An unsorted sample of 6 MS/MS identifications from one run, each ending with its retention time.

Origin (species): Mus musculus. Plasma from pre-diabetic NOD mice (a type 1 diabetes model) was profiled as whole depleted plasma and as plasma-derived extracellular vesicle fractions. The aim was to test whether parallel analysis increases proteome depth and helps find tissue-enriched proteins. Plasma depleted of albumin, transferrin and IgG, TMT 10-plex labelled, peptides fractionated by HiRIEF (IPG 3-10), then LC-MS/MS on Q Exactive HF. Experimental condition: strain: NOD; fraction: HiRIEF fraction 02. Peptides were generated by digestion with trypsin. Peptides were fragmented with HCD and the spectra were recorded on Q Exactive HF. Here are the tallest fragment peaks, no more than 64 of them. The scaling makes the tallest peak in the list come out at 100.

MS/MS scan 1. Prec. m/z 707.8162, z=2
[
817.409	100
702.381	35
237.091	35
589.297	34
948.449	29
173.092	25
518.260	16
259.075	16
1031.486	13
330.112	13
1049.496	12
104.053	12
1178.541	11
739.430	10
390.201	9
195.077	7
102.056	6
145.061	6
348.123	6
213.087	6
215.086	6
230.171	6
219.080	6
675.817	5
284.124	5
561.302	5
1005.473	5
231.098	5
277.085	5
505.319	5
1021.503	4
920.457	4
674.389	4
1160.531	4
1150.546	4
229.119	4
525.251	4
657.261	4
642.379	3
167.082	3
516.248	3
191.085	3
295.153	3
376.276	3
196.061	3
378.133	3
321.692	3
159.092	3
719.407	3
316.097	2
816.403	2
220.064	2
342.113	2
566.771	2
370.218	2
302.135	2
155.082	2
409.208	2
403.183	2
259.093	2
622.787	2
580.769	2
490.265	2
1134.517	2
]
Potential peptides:
* [+229.1629]-C[+57.0215]QALDMTEM[+15.9949]A, secure, 99%
Fragment ions: immonium E = 102.056; immonium M = 104.053; y2-CH4SO = 173.092; int. TE-H2O = 213.087; y2-H2O = 219.080; int. LD = 229.119; tag ion = 230.171; int. TE = 231.098; y2 = 237.091; int. EM[+15.9949]-H2O = 259.075; int. EM[+15.9949] = 277.085; y3-CH4SO = 302.135; y3-H2O = 348.123; int. TEM[+15.9949] = 378.133; b1 = 390.201; y4-CH4SO = 403.183; a2 = 490.265; b2 = 518.260; a3 = 561.302; b3 = 589.297; a4 = 674.389; precursor-CH4SO++ = 675.817; b4 = 702.381; b5 = 817.409; a6 = 920.457; b6 = 948.449; a7 = 1021.503; b7-H2O = 1031.486; b7 = 1049.496; a8 = 1150.546; b8-H2O = 1160.531; b8 = 1178.541
Eluted at 38.5 min

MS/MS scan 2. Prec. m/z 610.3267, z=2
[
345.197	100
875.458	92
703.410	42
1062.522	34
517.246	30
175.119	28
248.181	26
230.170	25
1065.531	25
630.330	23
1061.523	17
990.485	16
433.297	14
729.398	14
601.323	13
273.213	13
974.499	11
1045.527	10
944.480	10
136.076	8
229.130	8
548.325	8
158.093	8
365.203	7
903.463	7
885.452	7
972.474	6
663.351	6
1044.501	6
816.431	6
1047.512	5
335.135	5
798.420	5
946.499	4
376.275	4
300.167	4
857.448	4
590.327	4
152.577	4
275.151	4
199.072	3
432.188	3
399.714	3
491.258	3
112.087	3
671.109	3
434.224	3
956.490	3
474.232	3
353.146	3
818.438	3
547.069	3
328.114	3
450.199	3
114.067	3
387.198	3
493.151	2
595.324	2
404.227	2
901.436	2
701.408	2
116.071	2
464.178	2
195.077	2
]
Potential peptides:
* [+229.1629]-N[+0.9840]GDIVSSAAR, secure, 99%
Fragment ions: immonium R-NH3 = 112.087; y1-NH3 = 158.093; y1 = 175.119; y2-NH3 = 229.130; tag ion = 230.170; y3-NH3 = 300.167; b1 = 345.197; y4-NH3 = 387.198; y4 = 404.227; y5-NH3 = 474.232; y5 = 491.258; b3 = 517.246; y6 = 590.327; precursor-H2O++ = 601.323; b4 = 630.330; a5 = 701.408; y7 = 703.410; b5 = 729.398; b6-H2O = 798.420; b6 = 816.431; y8 = 818.438; y9-H2O = 857.448; y9 = 875.458; b7-H2O = 885.452; b7 = 903.463; a8 = 946.499; b8-H2O = 956.490; b8 = 974.499; b9 = 1045.527
Eluted at 28.6 min

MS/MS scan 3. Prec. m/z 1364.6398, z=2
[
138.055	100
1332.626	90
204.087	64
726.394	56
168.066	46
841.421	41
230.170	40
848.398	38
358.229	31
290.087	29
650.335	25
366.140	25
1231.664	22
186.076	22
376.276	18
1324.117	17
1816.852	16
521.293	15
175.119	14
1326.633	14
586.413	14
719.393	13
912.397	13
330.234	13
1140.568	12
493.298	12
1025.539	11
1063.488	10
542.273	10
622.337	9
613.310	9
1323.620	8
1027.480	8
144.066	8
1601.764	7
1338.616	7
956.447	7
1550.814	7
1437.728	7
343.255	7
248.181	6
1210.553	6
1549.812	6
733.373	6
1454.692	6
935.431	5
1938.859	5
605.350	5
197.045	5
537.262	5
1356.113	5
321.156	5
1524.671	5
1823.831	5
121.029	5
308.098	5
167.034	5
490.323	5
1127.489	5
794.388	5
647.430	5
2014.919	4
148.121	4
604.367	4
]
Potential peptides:
* [+229.1629]-QYEM[+15.9949]DSQFQGELADDLAGFYR, probable, 90%
Fragment ions: y1 = 175.119; tag ion = 230.170; y2-NH3 = 321.156; a1 = 330.234; b1 = 358.229; a2 = 493.298; b2 = 521.293; y4 = 542.273; y5 = 613.310; a3 = 622.337; b3 = 650.335; y6 = 726.394; b4-CH4SO = 733.373; y7 = 841.421; b5-CH4SO = 848.398; b5 = 912.397; b6-CH4SO = 935.431; y8 = 956.447; y9 = 1027.480; b7-CH4SO = 1063.488; b7 = 1127.489; y10 = 1140.568; b8-CH4SO = 1210.553; y12 = 1326.633; precursor-CH4SO++ = 1332.626; b9-CH4SO = 1338.616; precursor-NH3++ = 1356.113; y13 = 1454.692; y14 = 1601.764; y16 = 1816.852; b14-CH4SO = 1823.831; b15-CH4SO = 1938.859; y18-CH4SO = 2014.919
Eluted at 51.6 min

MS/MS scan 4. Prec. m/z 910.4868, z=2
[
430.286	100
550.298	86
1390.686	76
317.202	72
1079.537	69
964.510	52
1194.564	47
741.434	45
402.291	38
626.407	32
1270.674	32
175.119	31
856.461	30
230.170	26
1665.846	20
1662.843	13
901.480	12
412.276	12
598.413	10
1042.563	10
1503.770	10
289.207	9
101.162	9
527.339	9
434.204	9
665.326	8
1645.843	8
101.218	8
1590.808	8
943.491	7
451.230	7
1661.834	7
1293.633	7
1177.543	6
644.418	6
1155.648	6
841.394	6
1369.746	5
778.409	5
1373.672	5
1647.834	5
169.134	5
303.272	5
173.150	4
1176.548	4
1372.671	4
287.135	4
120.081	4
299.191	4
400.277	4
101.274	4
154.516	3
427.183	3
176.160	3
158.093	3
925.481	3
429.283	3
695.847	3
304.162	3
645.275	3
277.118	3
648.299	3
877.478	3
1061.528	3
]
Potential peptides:
* [+229.1629]-SLPVN[+0.9840]DSVLDVFER, secure, 99%
Fragment ions: immonium F = 120.081; y1-NH3 = 158.093; y1 = 175.119; tag ion = 230.170; int. FE = 277.118; y2-NH3 = 287.135; a1 = 289.207; y2 = 304.162; b1 = 317.202; a2 = 402.291; b2-H2O = 412.276; int. PVN[+0.9840]D = 427.183; b2 = 430.286; y3-NH3 = 434.204; y3 = 451.230; b3 = 527.339; y4 = 550.298; a4 = 598.413; b4 = 626.407; y5-NH3 = 648.299; y5 = 665.326; y12++ = 695.847; b5 = 741.434; y6 = 778.409; b6 = 856.461; y7 = 877.478; precursor-H2O++ = 901.480; b7-H2O = 925.481; b7 = 943.491; y8 = 964.510; b8 = 1042.563; y9-H2O = 1061.528; y9 = 1079.537; b9 = 1155.648; y10-H2O = 1176.548; y10-NH3 = 1177.543; y10 = 1194.564; b10 = 1270.674; y11 = 1293.633; b11 = 1369.746; y12-H2O = 1372.671; y12-H2O isotope = 1373.672; y12 = 1390.686; y13 = 1503.770; b13 = 1645.843
Eluted at 55.8 min

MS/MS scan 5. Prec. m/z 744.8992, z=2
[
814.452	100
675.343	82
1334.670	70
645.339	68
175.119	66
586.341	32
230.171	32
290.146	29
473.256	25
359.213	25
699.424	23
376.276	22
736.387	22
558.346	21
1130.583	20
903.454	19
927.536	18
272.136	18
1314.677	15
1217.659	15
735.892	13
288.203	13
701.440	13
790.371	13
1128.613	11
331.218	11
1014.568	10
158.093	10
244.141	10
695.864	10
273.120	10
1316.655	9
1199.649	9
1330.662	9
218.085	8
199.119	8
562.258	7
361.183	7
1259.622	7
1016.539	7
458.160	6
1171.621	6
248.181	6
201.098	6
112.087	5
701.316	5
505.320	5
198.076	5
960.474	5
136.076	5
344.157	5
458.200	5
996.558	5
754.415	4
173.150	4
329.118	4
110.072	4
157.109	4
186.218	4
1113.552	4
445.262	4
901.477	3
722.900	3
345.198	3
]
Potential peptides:
* [+229.1629]-ENIIDLSNAN[+0.9840]R, secure, 99%
Fragment ions: immonium R-NH3 = 112.087; y1-H2O = 157.109; y1-NH3 = 158.093; y1 = 175.119; tag ion = 230.171; y2-H2O = 272.136; y2-NH3 = 273.120; y2 = 290.146; a1 = 331.218; y3-NH3 = 344.157; b1 = 359.213; y3 = 361.183; a2 = 445.262; y4-NH3 = 458.200; b2 = 473.256; a3 = 558.346; y5 = 562.258; b3 = 586.341; y6 = 675.343; b4 = 699.424; precursor-H2O++ = 735.892; precursor-NH3++ = 736.387; y7 = 790.371; b5 = 814.452; y8 = 903.454; b6 = 927.536; b7-H2O = 996.558; b7 = 1014.568; y9 = 1016.539; y10-NH3 = 1113.552; b8 = 1128.613; y10 = 1130.583; b9 = 1199.649; b10 = 1314.677
Eluted at 39.3 min

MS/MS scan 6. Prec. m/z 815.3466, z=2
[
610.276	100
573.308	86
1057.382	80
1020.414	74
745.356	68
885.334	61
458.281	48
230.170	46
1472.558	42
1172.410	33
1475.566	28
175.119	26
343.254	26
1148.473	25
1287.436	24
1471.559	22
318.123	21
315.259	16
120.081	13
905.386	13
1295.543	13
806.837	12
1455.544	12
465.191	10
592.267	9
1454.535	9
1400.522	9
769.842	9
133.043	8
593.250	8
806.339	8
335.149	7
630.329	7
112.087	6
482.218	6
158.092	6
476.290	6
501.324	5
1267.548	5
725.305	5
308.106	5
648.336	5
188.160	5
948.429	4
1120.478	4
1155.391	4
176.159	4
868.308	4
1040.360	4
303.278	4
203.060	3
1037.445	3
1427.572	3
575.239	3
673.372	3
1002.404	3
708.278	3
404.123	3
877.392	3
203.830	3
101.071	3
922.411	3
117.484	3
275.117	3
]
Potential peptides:
* [+229.1629]-LDN[+0.9840]GDC[+57.0215]DQFC[+57.0215]R, secure, 99%
Fragment ions: immonium Q = 101.071; immonium R-NH3 = 112.087; immonium F = 120.081; immonium C(cam) = 133.043; y1-NH3 = 158.092; y1 = 175.119; tag ion = 230.170; int. FC[+57.0215] = 308.106; a1 = 315.259; y2-NH3 = 318.123; y2 = 335.149; b1 = 343.254; int. C[+57.0215]DQ = 404.123; b2 = 458.281; y3-NH3 = 465.191; y3 = 482.218; b3 = 573.308; y4-H2O = 592.267; y4-NH3 = 593.250; y4 = 610.276; b4 = 630.329; y5-NH3 = 708.278; y5 = 725.305; b5 = 745.356; precursor-H2O++ = 806.339; precursor-NH3++ = 806.837; y6-NH3 = 868.308; a6 = 877.392; y6 = 885.334; b6 = 905.386; b7-H2O = 1002.404; b7 = 1020.414; y8-NH3 = 1040.360; y8 = 1057.382; a8 = 1120.478; b8 = 1148.473; y9-NH3 = 1155.391; y9 = 1172.410; a9 = 1267.548; y10 = 1287.436; b9 = 1295.543
Eluted at 32.4 min